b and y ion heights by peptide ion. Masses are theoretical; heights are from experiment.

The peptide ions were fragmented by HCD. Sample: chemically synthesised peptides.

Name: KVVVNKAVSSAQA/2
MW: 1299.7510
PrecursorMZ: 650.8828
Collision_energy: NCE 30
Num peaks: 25
218.114 100 y2
228.171 49 b2
289.151 24 y3
327.239 61 b3
376.183 12 y4
426.307 49 b4
463.215 27 y5
463.295 5 b9²⁺
506.811 7 b10²⁺
540.350 15 b5
542.330 27 b11²⁺
562.283 5 y6
606.359 100 b12²⁺
633.320 5 y7
668.445 22 b6
739.482 29 b7
761.415 15 y8
838.551 71 b8
875.458 41 y9
925.583 27 b9
974.527 44 y10
1012.615 27 b10
1073.595 78 y11
1083.652 85 b11
1172.663 24 y12

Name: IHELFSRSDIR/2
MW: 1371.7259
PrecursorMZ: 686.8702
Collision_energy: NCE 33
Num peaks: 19
175.119 30 y1
251.150 99 b2
288.203 100 y2
380.193 24 b3
403.230 36 y3
485.759 14 b8²⁺
490.262 20 y4
493.277 7 b4
497.277 2 y8²⁺
561.799 28 y9²⁺
630.328 3 y10²⁺
646.363 16 y5
727.377 6 b6
733.395 35 y6
880.464 40 y7
883.478 18 b7
993.548 59 y8
1085.537 50 b9
1122.590 1 y9

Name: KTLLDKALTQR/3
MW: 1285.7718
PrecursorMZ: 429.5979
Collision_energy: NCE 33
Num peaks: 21
175.119 21 y1
230.150 4 b2
259.158 2 y4²⁺
303.178 13 y2
343.234 4 b3
358.724 13 y6²⁺
385.742 1 b7²⁺
404.225 73 y3
416.238 14 y7²⁺
456.318 4 b4
472.780 28 y8²⁺
517.309 89 y4
529.322 27 y9²⁺
571.345 22 b5
579.846 33 y10²⁺
588.346 100 y5
699.440 6 b6
716.441 31 y6
770.477 3 b7
831.468 43 y7
944.552 24 y8

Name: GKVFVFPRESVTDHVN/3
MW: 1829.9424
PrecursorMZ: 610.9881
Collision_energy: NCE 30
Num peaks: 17
133.061 25 y1
186.124 99 b2
232.129 13 y2
285.192 50 b3
369.188 7 y3
432.261 11 b4
484.215 3 y4
531.329 7 b5
577.283 13 y10²⁺
650.818 26 y11²⁺
700.352 45 y12²⁺
731.888 24 b13²⁺
773.886 100 y13²⁺
800.418 20 b14²⁺
823.420 83 y14²⁺
1153.560 4 y10
1462.769 3 b13

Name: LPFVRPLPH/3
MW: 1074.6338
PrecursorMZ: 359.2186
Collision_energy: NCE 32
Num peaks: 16
156.077 67 y1
211.144 7 b2
253.130 80 y2
307.195 6 b5²⁺
310.187 2 y5²⁺
355.721 32 b6²⁺
359.722 19 y6²⁺
366.214 2 y3
433.256 77 y7²⁺
463.266 13 y4
481.782 32 y8²⁺
613.382 81 b5
619.367 15 y5
710.435 100 b6
718.436 37 y6
865.504 46 y7

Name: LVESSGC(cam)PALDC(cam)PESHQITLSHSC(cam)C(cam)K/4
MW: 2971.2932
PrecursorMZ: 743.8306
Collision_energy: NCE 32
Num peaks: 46
147.113 4 y1
213.160 76 b2
307.143 11 y2
342.202 14 b3
346.136 4 y5²⁺
389.652 3 y6²⁺
429.234 4 b4
467.174 12 y3
486.559 1 y12³⁺
496.718 2 y8²⁺
516.266 2 b5
554.206 25 y4
561.924 7 y14³⁺
573.288 3 b6
615.268 9 y15³⁺
617.289 1 y10²⁺
685.819 6 y11²⁺
691.265 18 y5
714.984 3 y18³⁺
729.335 12 y12²⁺
733.319 11 b7
747.335 54 y19³⁺
778.297 29 y6
793.856 4 y13²⁺
800.678 8 y20³⁺
842.383 48 y14²⁺
870.372 2 b16²⁺
891.381 15 y7
901.408 7 b9
922.398 44 y15²⁺
934.401 1 b17²⁺
979.911 45 y16²⁺
992.429 28 y8
1014.492 1 b10
1036.453 31 y17²⁺
1071.972 14 y18²⁺
1105.513 15 y9
1120.498 100 y19²⁺
1129.519 2 b11
1229.024 3 y21²⁺
1233.571 10 y10
1272.540 2 y22²⁺
1370.630 6 y11
1457.662 4 y12
1683.758 6 y14
1843.788 1 y15

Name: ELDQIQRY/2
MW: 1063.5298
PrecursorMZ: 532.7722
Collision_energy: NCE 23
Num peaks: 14
182.081 30 y1
243.134 51 b2
338.182 17 y2
358.161 10 b3
411.709 3 y6²⁺
442.235 17 b7²⁺
466.241 34 y3
486.219 12 b4
579.325 22 y4
599.304 11 b5
707.383 14 y5
727.362 5 b6
822.410 100 y6
883.463 3 b7

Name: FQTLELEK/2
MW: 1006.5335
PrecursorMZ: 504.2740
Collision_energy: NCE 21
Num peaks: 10
147.113 4 y1
276.134 69 b2
377.182 6 b3
389.239 4 y3
430.740 7 y7²⁺
518.282 5 y4
619.309 1 b5
631.366 11 y5
732.414 100 y6
860.472 6 y7

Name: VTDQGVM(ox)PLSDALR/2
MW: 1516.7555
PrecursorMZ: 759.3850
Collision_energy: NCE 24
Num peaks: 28
175.119 6 y1
201.123 10 b2
288.203 3 y2
316.150 4 b3
359.240 5 y3
444.209 10 b4
459.739 3 y8²⁺
474.267 7 y4
501.230 14 b5
561.299 16 y5
600.299 17 b6
601.814 16 y11²⁺
659.327 16 y12²⁺
674.383 3 y6
709.851 9 y13²⁺
747.334 23 b7
771.436 100 y7
844.387 1 b8
918.471 67 y8
957.471 4 b9
1017.540 12 y9
1044.503 2 b10
1074.561 38 y10
1202.620 3 y11
1230.567 1 b12
1317.647 8 y12
1343.651 1 b13
1418.694 1 y13

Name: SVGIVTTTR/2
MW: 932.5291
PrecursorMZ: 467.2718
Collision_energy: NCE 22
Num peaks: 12
187.108 35 b2
244.129 15 b3
289.169 1 y5²⁺
357.213 15 b4
374.222 3 y7²⁺
377.214 4 y3
423.756 2 y8²⁺
456.282 4 b5
478.262 22 y4
577.330 60 y5
690.414 5 y6
747.436 100 y7

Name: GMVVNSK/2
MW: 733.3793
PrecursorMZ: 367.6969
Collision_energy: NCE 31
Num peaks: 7
147.113 61 y1
189.069 41 b2
234.145 60 y2
288.138 3 b3
348.188 91 y3
447.256 77 y4
546.325 100 y5

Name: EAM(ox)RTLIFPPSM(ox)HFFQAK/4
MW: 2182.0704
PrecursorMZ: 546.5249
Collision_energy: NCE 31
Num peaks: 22
147.113 14 y1
218.150 10 y2
359.681 2 b6²⁺
370.180 2 y9³⁺
402.531 15 y10³⁺
462.723 4 y7²⁺
493.277 7 y4
506.239 2 y8²⁺
538.284 4 b9²⁺
554.766 38 y9²⁺
603.292 100 y10²⁺
605.271 2 b5
640.345 6 y5
676.826 11 y11²⁺
718.355 20 b6
777.404 2 y6
831.439 15 b7
924.440 4 y7
978.508 5 b8
1011.472 2 y8
1108.524 13 y9
1205.577 2 y10

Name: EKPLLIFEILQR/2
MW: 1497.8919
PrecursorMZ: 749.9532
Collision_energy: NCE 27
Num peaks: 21
175.119 6 y1
258.145 9 b2
303.178 7 y2
355.198 2 b3
416.262 9 y3
468.282 9 b4
529.346 9 y4
581.366 13 b5
621.384 100 y10²⁺
658.388 17 y5
685.432 12 y11²⁺
694.450 8 b6
805.457 62 y6
841.518 2 b7
918.541 52 y7
970.561 1 b8
1031.625 31 y8
1083.645 1 b9
1144.709 9 y9
1196.729 1 b10
1241.762 97 y10

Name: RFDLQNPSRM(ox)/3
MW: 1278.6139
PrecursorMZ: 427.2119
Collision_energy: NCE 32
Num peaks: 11
166.053 26 y1
253.623 15 y4²⁺
304.177 4 b2
322.154 3 y2
409.186 12 y3
419.204 100 b3
506.239 51 y4
532.288 51 b4
620.282 15 y5
660.346 34 b5
774.389 9 b6